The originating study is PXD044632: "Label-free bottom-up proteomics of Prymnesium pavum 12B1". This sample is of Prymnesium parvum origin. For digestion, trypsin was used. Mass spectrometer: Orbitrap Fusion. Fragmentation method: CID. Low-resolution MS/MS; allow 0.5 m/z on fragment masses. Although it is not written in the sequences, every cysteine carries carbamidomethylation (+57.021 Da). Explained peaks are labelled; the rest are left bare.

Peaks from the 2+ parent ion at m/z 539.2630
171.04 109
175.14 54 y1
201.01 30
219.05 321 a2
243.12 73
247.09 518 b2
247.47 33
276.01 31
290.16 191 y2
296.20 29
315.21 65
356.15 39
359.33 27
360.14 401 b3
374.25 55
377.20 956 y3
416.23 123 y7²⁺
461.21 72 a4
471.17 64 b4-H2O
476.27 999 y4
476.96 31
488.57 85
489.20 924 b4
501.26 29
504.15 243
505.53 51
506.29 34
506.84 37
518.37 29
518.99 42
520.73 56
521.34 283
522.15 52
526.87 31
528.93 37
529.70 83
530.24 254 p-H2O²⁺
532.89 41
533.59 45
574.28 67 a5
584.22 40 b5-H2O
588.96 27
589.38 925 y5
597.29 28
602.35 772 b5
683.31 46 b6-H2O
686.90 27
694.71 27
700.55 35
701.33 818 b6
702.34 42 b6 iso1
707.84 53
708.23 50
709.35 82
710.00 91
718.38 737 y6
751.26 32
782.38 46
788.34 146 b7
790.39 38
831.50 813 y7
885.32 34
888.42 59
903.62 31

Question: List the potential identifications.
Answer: DMLEIVSDR
Assignment confidence: 99%
Not ruled out: nothing close

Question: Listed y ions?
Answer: y1, y2, y3, y4, y5, y6 and y7.